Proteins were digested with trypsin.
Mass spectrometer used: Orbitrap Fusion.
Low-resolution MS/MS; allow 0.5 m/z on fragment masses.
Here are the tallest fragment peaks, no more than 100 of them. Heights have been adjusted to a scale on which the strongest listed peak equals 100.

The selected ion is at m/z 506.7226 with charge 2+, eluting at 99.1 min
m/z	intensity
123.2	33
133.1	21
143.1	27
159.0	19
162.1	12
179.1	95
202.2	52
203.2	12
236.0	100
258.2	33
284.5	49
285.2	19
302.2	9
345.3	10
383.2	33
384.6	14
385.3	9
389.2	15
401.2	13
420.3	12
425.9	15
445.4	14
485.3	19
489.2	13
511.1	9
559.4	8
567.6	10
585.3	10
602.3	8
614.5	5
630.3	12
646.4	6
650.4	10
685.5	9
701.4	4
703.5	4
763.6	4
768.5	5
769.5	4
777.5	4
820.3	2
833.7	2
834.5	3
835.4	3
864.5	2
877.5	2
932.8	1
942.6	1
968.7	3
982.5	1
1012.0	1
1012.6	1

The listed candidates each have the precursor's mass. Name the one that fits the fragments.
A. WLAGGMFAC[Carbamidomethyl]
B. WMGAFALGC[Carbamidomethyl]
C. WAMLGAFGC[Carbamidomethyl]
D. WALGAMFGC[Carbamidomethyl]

C

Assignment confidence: almost certain, 99%
Peaks accounted for:
mz,ion
179.1,y1
236.0,y2
383.2,y3
511.1,y5
258.2,b2
389.2,b3
559.4,b5
630.3,b6
777.5,b7
834.5,b8
602.3,a6